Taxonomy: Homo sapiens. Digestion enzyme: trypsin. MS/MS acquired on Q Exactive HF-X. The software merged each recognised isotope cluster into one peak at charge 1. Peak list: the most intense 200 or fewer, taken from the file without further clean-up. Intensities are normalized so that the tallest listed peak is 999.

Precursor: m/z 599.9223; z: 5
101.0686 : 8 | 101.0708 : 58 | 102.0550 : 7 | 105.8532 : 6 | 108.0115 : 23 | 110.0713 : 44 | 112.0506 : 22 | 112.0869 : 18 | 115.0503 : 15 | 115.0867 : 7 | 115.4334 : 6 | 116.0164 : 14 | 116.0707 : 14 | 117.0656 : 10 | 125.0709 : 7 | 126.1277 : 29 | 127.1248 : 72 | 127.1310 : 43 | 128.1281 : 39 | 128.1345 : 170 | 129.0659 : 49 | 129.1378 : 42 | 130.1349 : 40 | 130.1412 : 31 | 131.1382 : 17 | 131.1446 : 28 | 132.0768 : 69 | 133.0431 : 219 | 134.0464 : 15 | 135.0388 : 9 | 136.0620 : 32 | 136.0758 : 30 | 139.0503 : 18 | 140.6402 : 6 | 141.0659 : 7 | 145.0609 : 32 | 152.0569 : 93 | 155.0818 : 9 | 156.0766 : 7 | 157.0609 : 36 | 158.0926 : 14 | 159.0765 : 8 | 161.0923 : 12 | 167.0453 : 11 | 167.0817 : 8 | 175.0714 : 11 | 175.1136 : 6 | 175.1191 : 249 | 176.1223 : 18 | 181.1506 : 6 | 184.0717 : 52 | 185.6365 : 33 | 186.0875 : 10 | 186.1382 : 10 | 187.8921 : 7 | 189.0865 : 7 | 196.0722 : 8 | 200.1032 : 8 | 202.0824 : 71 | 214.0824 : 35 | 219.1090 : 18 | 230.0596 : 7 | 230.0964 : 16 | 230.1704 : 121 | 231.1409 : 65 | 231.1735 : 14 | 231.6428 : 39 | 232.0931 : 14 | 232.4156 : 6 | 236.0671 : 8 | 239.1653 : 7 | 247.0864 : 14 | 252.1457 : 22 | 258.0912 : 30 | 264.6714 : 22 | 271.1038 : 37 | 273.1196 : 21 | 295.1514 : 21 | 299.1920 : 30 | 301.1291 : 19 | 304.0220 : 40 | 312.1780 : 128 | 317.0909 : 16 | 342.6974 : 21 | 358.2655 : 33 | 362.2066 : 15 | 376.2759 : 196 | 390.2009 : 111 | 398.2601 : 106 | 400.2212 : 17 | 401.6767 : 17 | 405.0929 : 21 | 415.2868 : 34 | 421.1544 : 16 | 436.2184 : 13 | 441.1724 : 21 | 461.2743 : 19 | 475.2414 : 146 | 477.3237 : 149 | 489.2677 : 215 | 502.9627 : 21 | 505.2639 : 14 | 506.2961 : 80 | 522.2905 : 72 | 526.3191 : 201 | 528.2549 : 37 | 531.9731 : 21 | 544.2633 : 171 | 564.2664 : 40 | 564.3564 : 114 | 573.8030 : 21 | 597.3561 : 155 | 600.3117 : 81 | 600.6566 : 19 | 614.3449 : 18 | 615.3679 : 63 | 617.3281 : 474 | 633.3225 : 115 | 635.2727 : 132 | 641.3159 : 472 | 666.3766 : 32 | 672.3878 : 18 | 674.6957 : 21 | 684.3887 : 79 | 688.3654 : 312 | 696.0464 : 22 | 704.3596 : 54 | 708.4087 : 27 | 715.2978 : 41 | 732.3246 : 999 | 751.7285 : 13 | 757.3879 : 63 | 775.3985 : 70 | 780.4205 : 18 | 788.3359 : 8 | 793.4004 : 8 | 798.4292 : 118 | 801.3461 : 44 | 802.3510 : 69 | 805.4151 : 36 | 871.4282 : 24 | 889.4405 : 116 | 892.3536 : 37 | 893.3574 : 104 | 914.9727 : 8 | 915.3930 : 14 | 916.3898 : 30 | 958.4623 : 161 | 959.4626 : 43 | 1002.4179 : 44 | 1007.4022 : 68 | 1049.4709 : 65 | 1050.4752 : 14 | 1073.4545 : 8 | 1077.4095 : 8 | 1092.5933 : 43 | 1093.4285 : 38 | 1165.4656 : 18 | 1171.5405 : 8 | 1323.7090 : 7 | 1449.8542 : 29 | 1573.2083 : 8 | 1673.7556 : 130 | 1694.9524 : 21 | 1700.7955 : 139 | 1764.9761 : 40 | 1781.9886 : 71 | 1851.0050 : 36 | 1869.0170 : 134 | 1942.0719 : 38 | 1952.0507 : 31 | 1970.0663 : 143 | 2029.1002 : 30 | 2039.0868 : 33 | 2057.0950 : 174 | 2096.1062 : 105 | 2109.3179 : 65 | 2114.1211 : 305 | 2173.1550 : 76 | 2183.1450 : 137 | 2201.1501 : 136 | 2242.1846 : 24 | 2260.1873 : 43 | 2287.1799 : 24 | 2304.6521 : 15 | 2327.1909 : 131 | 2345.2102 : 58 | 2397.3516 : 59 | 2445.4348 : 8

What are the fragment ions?
376.2759 (y1+ +K[+229.1629]) | 477.3237 (y2+ +T) | 239.1653 (y2++) | 564.3564 (y3+ +S) | 708.4087 (y5+ +GS) | 1092.5933 (b6+) | 1449.8542 (b7+ +K[+229.1629]) | 502.9627 (b8+++ +G) | 531.9731 (b9+++ +S) | 1694.9524 (b10+ +T) | 1781.9886 (b11+ +S) | 1869.0170 (b12+ +S) | 1970.0663 (b13+ +T) | 2057.0950 (b14+ +S) | 2114.1211 (b15+ +G) | 2201.1501 (b16+ +S) | 2345.2102 (b18+ +SG) | 358.2655 (y1-H2O+) | 1851.0050 (b12-H2O+) | 1952.0507 (b13-H2O+) | 2039.0868 (b14-H2O+) | 2096.1062 (b15-H2O+) | 2183.1450 (b16-H2O+) | 2327.1909 (b18-H2O+) | 1942.0719 (a13+) | 2029.1002 (a14+) | 2173.1550 (a16+) | 214.0824 (SGS-H2O internal) | 232.0931 (SGS internal) | 230.1704 (whole tag) | 126.1277 (tag reporter) | 127.1248 (tag reporter) | 127.1310 (tag reporter) | 128.1281 (tag reporter) | 128.1345 (tag reporter) | 129.1378 (tag reporter) | 130.1349 (tag reporter) | 130.1412 (tag reporter) | 131.1382 (tag reporter) | 131.1446 (tag reporter) | 231.1735 (whole tag isotope)

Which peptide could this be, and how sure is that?
1. [+229.1629]-TSSK[+229.1629]DDK[+229.1629]GSTSSTSGSSGSSTK[+229.1629]: very strong

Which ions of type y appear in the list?
y1, y2, y3 and y5.

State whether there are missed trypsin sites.
The missed-cleavage count is 2, with no cut after K4 and K7.

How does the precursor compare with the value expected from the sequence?
With a calculated m/z of 599.9226, the error comes to -0.4 ppm.

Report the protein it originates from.
SAFB-like transcription modulator (SLTM, Q9NWH9), residues 363 to 384.